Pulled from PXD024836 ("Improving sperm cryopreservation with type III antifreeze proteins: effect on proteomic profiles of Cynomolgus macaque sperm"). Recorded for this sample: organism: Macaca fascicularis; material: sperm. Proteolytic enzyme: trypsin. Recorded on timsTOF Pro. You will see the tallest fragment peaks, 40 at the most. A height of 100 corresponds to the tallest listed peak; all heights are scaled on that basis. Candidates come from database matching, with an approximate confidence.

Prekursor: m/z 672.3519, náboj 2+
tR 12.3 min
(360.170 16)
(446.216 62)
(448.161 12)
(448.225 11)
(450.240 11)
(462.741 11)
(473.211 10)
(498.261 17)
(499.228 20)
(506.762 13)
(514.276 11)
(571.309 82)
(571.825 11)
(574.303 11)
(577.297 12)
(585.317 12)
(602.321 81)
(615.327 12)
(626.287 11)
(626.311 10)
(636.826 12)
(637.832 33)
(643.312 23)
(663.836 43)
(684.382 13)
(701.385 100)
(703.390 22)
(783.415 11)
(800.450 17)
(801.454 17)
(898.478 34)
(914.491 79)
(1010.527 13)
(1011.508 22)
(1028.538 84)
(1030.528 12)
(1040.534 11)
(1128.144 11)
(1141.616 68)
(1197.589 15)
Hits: {"AMLNNVVRPSDK": 0.99}
Modifications: none | Formula: C56H98N18O18S | Explained intensity: 74% | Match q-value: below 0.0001 | Neutral mass: 1342.689 Da | Order taken from the database: S10-D11
Explained peaks:
- y4, 446.22
- MLNN internal, 473.21
- b9²⁺, 498.26
- y10²⁺, 571.31
- y5, 602.32
- b6-NH3, 626.29
- y11²⁺, 636.83
- b6, 643.31
- precursor-NH3²⁺, 663.84
- y6, 701.39
- y7-NH3, 783.42
- y7, 800.45
- y7+i, 801.45
- b8, 898.48
- y8, 914.49
- y9-H2O, 1010.53
- y9-NH3, 1011.51
- y9, 1028.54
- y10, 1141.62
- b11, 1197.59